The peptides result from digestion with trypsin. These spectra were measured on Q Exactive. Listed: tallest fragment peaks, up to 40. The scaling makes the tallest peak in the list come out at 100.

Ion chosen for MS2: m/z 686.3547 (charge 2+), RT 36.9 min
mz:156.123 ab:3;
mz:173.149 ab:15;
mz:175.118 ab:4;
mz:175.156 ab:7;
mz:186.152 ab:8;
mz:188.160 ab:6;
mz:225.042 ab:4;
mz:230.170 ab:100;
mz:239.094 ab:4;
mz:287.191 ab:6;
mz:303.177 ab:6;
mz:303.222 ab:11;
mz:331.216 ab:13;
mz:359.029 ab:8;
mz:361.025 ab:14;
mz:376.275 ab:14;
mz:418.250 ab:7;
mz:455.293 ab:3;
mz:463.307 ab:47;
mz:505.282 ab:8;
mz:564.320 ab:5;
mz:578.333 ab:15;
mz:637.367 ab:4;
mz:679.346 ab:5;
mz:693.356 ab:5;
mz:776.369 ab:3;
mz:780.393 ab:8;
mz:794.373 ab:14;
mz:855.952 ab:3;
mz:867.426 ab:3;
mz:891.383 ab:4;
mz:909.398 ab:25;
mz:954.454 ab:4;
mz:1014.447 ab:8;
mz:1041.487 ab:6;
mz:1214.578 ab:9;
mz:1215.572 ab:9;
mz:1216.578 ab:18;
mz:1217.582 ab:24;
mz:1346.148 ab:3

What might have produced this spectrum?
(tmt)-TSSSSDDSK(tmt)
Match confidence: confident, 99%

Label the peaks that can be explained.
{"230.170": "cleaved tag", "303.222": "a1", "331.216": "b1", "376.275": "y1", "418.250": "b2", "463.307": "y2", "505.282": "b3", "578.333": "y3", "679.346": "b5", "693.356": "y4", "776.369": "b6-18", "780.393": "y5", "794.373": "b6", "867.426": "y6", "891.383": "b7-18", "909.398": "b7", "954.454": "y7", "1041.487": "y8"}

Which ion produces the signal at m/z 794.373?
At m/z 794.373: b6, corresponding to the first 6 residues (TSSSSD), charge 1+.

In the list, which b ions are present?
b1, b2, b3, b5, b6 and b7.